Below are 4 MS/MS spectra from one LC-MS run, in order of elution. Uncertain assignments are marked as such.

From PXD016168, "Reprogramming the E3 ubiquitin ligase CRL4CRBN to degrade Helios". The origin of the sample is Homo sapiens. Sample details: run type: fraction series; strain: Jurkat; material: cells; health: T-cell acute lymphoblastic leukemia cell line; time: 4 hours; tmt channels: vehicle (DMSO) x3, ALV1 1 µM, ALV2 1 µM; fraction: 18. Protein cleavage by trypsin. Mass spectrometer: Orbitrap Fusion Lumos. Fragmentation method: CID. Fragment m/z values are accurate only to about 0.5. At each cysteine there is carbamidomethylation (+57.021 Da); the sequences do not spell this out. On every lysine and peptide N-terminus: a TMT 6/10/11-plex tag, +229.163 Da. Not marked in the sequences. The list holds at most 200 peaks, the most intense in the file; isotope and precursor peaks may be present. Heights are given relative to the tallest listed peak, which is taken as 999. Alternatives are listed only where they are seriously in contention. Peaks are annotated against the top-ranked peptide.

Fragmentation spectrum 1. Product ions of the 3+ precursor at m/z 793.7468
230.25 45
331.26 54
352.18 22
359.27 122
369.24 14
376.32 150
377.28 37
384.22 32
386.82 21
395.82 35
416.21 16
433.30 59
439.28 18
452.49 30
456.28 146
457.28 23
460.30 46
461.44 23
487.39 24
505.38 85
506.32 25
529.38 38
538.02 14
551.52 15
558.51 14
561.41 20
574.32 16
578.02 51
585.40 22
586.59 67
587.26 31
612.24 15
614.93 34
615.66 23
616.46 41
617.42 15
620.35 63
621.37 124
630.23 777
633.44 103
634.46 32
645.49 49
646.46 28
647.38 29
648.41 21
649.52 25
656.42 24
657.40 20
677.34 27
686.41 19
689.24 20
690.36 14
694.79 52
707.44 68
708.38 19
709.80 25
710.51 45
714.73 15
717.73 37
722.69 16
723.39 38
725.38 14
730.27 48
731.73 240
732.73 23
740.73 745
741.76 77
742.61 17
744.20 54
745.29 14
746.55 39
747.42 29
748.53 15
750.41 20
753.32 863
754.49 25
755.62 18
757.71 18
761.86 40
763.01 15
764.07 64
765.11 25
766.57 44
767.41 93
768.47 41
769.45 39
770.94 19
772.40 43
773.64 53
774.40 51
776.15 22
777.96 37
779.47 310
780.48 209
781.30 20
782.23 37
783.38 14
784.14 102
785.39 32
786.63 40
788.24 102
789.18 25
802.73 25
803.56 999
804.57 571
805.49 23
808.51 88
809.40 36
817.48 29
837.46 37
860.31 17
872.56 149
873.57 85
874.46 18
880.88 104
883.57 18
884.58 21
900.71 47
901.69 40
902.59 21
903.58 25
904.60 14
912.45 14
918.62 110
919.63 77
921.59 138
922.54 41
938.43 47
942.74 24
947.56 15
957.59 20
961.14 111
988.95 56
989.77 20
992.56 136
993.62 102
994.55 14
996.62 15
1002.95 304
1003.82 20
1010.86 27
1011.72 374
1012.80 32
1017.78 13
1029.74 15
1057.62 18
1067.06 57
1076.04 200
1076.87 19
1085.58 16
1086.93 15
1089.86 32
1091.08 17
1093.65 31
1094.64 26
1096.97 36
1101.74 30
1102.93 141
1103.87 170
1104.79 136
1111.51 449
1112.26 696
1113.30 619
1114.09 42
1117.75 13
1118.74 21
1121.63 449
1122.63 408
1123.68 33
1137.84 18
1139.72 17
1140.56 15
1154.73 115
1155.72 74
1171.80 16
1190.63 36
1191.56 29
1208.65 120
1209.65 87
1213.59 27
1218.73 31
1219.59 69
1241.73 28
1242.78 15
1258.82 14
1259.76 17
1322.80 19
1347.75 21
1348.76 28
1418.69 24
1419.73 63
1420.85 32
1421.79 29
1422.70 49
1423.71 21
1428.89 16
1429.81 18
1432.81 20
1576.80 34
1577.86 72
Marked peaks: 331.26 (a1); 359.27 (b1); 376.32 (y1); 377.28 (y1 iso1); 460.30 (b2); 505.38 (y2); 506.32 (y2 iso1); 620.35 (b3); 630.23 (y9^2); 633.44 (y3); 634.46 (y3 iso1); 707.44 (b4); 708.38 (b4 iso1); 731.73 (b11^2); 746.55 (y4); 803.56 (y5); 804.57 (y5 iso1); 808.51 (b5 or b13-18^2); 817.48 (b13^2); 880.88 (y14^2); 918.62 (y6); 919.63 (y6 iso1); 921.59 (b6); 922.54 (b6 iso1); 992.56 (b7); 993.62 (b7 iso1); 1002.95 (b16^2); 1121.63 (b8); 1154.73 (y8-17); 1155.72 (y8-17 iso1); 1190.63 (b9-18); 1191.56 (b9-18 iso1); 1208.65 (b9); 1209.65 (b9 iso1); 1576.80 (b12)
ID: ETCSTLAESPRN[+0.9840]GLQEK
Reliability: 98%
Alternative assignments: none found
Share of listed intensity explained: 35%

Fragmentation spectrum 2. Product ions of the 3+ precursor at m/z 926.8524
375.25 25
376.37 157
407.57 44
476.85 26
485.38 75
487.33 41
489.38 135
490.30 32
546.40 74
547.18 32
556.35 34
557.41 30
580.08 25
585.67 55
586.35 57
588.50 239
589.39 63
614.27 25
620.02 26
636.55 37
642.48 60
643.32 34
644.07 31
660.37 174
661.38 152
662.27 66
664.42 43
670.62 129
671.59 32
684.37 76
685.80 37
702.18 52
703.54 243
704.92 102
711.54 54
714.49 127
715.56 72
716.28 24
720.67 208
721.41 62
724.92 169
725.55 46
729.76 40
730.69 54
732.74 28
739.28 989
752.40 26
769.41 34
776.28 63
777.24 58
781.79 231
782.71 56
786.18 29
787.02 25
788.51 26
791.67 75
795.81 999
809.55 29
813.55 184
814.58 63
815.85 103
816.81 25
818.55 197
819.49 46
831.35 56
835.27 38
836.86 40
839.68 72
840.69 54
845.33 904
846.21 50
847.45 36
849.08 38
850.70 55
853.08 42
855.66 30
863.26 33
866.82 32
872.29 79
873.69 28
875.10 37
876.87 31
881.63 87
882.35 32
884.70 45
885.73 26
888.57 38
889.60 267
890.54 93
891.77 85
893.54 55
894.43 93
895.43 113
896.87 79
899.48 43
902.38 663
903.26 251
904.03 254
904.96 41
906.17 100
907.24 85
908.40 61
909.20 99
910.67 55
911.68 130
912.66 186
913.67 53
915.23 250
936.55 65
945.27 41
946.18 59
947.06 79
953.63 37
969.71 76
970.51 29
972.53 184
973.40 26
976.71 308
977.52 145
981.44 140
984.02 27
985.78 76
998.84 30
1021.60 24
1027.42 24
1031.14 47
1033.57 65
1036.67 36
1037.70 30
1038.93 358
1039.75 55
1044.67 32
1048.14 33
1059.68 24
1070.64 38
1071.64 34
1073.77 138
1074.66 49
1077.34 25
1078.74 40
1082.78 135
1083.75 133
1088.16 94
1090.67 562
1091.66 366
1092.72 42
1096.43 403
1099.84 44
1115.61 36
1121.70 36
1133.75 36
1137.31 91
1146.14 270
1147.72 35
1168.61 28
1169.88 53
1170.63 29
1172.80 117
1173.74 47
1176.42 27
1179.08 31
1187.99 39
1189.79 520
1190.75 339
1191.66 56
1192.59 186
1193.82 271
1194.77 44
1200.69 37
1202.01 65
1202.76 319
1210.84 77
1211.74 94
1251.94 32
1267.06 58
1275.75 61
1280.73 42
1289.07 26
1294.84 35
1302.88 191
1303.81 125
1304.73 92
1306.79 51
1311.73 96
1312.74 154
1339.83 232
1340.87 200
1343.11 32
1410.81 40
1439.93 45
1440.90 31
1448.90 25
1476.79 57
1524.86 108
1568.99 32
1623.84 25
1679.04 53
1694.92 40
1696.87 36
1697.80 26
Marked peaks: 376.37 (y1); 487.33 (b2); 489.38 (y2); 490.30 (y2 iso1); 586.35 (b3); 588.50 (y3); 589.39 (y3 iso1); 670.62 (b10^2); 703.54 (y4); 714.49 (b4); 715.56 (b4 iso1); 720.67 (y11^2); 739.28 (b11^2); 795.81 (b12^2); 813.55 (b5); 814.58 (b5 iso1); 818.55 (y5); 819.49 (y5 iso1); 845.33 (b13^2); 889.60 (y6); 890.54 (y6 iso1); 902.38 (b14^2); 912.66 (b6); 913.67 (b6 iso1); 969.71 (b7); 970.51 (b7 iso1); 976.71 (y7); 977.52 (y7 iso1); 981.44 (b16^2); 1038.93 (b17^2); 1082.78 (b8); 1090.67 (y8); 1091.66 (y8 iso1); 1096.43 (b18^2); 1172.80 (y9-17); 1173.74 (y9-17 iso1); 1189.79 (y9); 1190.75 (y9 iso1); 1210.84 (b9); 1302.88 (y10); 1303.81 (y10 iso1); 1339.83 (b10); 1340.87 (b10 iso1); 1439.93 (y11); 1440.90 (y11 iso1); 1476.79 (b11); 1568.99 (y12)
ID: QQ[+0.9840]VQVVGLQEHLVNSADDVIK
Reliability: 55%
Alternative assignments: Q[+0.9840]QVQVVGLQEHLVNSADDVIK (25%); QQVQ[+0.9840]VVGLQEHLVNSADDVIK (20%)
Localization is not certain.

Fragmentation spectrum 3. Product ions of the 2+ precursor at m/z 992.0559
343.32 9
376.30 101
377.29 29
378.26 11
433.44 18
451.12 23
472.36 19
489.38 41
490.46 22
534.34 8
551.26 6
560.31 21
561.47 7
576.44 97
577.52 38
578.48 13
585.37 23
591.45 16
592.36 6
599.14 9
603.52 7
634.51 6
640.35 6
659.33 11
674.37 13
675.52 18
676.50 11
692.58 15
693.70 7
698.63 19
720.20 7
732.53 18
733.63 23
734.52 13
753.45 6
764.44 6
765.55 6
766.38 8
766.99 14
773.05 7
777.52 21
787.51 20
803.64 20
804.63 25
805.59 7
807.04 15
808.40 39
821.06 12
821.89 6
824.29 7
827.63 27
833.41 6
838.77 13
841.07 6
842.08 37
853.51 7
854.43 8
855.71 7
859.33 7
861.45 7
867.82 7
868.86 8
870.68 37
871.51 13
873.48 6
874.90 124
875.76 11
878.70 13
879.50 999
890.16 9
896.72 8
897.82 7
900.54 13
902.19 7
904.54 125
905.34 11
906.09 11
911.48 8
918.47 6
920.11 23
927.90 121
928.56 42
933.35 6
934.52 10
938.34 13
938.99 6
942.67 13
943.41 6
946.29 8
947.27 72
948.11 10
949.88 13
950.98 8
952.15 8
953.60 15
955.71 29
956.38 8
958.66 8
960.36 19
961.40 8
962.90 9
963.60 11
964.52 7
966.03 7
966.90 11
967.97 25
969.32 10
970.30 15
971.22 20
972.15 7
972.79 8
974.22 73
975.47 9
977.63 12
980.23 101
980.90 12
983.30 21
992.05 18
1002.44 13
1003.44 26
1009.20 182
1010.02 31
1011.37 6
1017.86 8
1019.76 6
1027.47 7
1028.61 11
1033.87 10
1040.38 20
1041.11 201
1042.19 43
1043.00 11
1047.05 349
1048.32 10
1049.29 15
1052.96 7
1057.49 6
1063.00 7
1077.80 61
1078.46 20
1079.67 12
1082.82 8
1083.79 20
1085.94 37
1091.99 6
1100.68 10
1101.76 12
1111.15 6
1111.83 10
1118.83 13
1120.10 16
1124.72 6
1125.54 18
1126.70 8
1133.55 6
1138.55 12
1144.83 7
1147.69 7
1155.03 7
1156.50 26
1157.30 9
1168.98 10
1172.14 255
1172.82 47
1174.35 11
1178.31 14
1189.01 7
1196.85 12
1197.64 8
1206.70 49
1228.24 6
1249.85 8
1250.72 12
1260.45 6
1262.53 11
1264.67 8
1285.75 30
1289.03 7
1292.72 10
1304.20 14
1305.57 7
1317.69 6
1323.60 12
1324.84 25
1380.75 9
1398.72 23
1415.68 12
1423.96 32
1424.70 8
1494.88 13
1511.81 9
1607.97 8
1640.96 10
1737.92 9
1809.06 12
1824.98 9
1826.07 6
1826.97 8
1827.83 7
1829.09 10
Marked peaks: 489.38 (y4); 560.31 (y5); 561.47 (y5 iso1); 585.37 (b3); 787.51 (y7); 827.63 (b5); 955.71 (b6); 1083.79 (b7); 1156.50 (y10); 1285.75 (y11); 1324.84 (b9); 1398.72 (y12); 1423.96 (b10)
ID: LEILQ[+0.9840]QQLQVANEAR
Reliability: 90%
Alternative assignments: none found
Share of listed intensity explained: 6%

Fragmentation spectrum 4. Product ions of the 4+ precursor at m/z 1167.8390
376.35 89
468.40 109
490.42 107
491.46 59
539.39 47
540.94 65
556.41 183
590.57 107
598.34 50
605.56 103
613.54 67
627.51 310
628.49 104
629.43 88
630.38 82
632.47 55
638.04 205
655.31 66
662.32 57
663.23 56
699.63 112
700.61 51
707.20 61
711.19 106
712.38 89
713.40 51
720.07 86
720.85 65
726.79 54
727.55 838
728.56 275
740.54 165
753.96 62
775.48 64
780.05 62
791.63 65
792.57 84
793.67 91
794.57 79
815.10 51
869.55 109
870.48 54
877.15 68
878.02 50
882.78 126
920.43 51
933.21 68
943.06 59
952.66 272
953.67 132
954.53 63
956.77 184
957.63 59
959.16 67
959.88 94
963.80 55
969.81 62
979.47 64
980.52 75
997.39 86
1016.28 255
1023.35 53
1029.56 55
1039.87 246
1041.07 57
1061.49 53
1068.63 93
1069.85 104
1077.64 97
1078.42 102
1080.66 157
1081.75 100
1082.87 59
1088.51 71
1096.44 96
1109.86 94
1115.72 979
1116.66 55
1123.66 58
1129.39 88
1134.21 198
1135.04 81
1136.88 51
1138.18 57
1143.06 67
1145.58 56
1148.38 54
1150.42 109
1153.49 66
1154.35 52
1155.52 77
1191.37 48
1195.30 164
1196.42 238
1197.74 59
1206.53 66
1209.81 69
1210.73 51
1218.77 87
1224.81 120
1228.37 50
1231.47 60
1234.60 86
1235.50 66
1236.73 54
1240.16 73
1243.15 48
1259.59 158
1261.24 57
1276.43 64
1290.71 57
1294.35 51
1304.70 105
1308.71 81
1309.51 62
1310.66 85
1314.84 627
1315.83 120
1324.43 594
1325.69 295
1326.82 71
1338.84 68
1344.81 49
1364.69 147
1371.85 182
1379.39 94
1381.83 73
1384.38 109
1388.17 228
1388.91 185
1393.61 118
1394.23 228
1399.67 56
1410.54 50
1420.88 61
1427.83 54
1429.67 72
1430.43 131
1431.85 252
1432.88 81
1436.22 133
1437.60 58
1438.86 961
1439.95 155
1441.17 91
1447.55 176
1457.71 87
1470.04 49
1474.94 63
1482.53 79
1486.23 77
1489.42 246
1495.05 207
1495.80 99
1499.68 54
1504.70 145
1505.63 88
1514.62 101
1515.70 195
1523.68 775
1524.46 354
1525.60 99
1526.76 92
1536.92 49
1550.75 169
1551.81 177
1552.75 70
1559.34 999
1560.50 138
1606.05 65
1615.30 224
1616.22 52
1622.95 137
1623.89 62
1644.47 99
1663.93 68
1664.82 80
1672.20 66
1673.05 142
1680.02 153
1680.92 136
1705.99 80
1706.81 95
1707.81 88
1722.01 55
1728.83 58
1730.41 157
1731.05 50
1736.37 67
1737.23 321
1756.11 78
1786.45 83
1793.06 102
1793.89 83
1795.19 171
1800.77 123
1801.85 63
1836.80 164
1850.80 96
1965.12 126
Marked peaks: 376.35 (y1); 490.42 (y2); 539.39 (b3-17); 556.41 (b3); 613.54 (b4); 627.51 (y3); 628.49 (y3 iso1); 727.55 (b5); 728.56 (b5 iso1); 740.54 (y4); 869.55 (y5); 870.48 (y5 iso1); 952.66 (b7); 953.67 (b7 iso1); 956.77 (y13^2); 1068.63 (y7); 1080.66 (b8); 1081.75 (b8 iso1); 1115.72 (y28^3); 1195.30 (y18^2); 1209.81 (b9); 1210.73 (b9 iso1); 1314.84 (y33^3 or y20-18^2); 1379.39 (b25^2 or y21-18^2); 1381.83 (b11); 1438.86 (b12 or y22^2); 1523.68 (y24^2); 1551.81 (b13); 1552.75 (b13 iso1); 1559.34 (y25^2); 1622.95 (b14); 1623.89 (b14 iso1); 1644.47 (y27^2); 1673.05 (y28^2); 1680.02 (b15); 1680.92 (b15 iso1); 1730.41 (y29^2); 1737.23 (b30^2); 1756.11 (y12); 1793.06 (b16); 1793.89 (b16 iso1); 1795.19 (y30^2); 1836.80 (b32^2); 1965.12 (b34^2)
ID: VLNGNPQQEDGGLAGITEQQ[+0.9840]SGAFDRWEMIQAQELHNK
Reliability: 55%
Alternative assignments: VLNGNPQQEDGGLAGITEQ[+0.9840]QSGAFDRWEMIQAQELHNK (15%); VLNGNPQQEDGGLAGITEQQSGAFDRWEMIQ[+0.9840]AQELHNK (10%); something else (20%)
Localization is not certain.